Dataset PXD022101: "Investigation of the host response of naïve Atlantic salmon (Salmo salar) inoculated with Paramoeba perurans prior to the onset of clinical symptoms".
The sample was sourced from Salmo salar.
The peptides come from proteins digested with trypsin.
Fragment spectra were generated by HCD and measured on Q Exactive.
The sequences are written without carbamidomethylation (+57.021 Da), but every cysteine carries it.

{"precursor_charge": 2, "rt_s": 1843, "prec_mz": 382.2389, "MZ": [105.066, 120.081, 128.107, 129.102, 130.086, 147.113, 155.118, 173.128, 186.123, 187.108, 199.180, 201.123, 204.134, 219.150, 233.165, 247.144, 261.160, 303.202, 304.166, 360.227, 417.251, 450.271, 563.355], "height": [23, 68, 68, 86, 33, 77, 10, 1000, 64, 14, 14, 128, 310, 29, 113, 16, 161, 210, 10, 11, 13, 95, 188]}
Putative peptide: SILFVGK
Confidence in the match: fairly high
Competing matches: TVLFVGK, very low
More than one sequence is compatible with the scan.
Formula: C37H62N8O9 | Monoisotopic mass: 762.4640 Da | Intensity explained: 96% | Bonds covered: 5 of 6 | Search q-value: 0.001 | Precursor neutral mass: 762.463 Da
Peaks accounted for (top candidate):
y1 147.113
y2 204.134
y3 303.202
y4 450.271
y5 563.355
b2 201.123
y1-H2O 129.102
y1-NH3 130.086
y2-H2O 186.123
y2-NH3 187.108
a2 173.128
internal-FV-CO 219.150
internal-LF-CO 233.165
internal-FV 247.144
internal-LF 261.160
internal-FVG 304.166
internal-LFV 360.227
internal-LFVG 417.251
immonium F 120.081